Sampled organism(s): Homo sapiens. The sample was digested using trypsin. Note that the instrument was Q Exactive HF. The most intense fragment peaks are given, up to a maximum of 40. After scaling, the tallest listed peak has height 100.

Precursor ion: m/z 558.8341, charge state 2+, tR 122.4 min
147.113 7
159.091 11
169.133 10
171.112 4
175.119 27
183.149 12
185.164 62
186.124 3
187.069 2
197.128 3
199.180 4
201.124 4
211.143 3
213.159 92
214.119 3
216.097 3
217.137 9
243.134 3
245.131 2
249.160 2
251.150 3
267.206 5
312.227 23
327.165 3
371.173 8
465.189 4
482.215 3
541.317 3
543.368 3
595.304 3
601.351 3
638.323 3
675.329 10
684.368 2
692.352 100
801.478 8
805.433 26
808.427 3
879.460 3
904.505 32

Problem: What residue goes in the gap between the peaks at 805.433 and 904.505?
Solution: The difference is 99.072, which corresponds to valine (V), residue mass 99.068.

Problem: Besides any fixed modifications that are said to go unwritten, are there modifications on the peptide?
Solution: Yes, modified as follows: carbamidomethylation on C7.

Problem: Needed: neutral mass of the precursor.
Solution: 1115.654 Da, obtained as 2 × (m/z − 1.00728).

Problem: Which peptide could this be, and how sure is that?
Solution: VLVIPIC(+57.02)FR 99%

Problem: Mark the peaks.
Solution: y5 (692.352); b2 (213.159); a2 (185.164); y7 (904.505); y1 (175.119); y6 (805.433); b3 (312.227); IP-CO internal (183.149); y5-NH3 (675.329); PIC(+57.02) internal (371.173); y3-NH3 (465.189); y3 (482.215); y4 (595.304); IP internal (211.143)

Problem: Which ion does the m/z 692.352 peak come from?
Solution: The peak at m/z 692.352 is y5: the last 5 residues (PICFR), charge 1+.

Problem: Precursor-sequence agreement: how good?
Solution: The expected m/z is 558.8335, making the error +1.0 ppm.

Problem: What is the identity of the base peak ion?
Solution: The m/z 692.352 peak is y5, meaning the last 5 residues (PICFR), charge 1+.